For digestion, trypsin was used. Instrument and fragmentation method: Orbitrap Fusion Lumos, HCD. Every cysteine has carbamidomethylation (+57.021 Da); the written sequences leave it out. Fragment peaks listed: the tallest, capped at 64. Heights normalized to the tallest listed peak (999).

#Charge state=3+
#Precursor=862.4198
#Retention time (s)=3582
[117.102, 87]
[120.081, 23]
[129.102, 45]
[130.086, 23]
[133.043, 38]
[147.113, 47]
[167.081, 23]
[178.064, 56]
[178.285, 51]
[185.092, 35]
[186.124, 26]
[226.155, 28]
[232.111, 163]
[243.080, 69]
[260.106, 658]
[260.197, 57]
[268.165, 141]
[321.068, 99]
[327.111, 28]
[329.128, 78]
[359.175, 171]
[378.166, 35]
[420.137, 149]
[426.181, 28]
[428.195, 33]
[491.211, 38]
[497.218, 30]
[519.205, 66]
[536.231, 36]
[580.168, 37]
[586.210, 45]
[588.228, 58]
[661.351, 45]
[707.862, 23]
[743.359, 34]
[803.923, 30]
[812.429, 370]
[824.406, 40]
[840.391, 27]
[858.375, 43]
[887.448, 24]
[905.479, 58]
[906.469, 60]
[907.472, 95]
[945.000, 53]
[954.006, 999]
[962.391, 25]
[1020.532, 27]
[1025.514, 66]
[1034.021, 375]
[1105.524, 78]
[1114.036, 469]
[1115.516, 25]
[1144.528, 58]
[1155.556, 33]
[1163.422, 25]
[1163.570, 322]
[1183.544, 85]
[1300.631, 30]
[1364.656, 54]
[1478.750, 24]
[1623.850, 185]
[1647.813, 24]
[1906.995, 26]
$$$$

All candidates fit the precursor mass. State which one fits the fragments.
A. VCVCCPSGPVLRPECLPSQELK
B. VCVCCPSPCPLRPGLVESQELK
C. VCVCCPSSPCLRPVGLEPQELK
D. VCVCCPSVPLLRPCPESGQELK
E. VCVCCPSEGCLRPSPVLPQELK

Final answer: D, VCVCCPSVPLLRPCPESGQELK. b and y ions matched: 11 for A, 11 for B, 11 for C, 18 for D and 11 for E.

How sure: 99%
Fragment ions: 147.113 [y1]; 260.197 [y2]; 661.351 [y6]; 887.448 [y8]; 1144.528 [y10]; 1300.631 [y11]; 1623.850 [y14]; 812.429 [y14(2+)]; 905.479 [y16(2+)]; 1906.995 [y17]; 954.006 [y17(2+)]; 1034.021 [y18(2+)]; 1114.036 [y19(2+)]; 1163.570 [y20(2+)]; 260.106 [b2]; 359.175 [b3]; 519.205 [b4]; 962.391 [b8]; 129.102 [y1-H2O]; 130.086 [y1-NH3]; 803.923 [y14-NH3(2+)]; 945.000 [y17-H2O(2+)]; 1025.514 [y18-NH3(2+)]; 1105.524 [y19-NH3(2+)]; 232.111 [a2]; 491.211 [a4]; 167.081 [int(PS-H2O)]; 185.092 [int(PS)]; 321.068 [int(CC)]; 420.137 [int(CVC)]; 580.168 [int(CVCC)]; 133.043 [imm(C(cam))]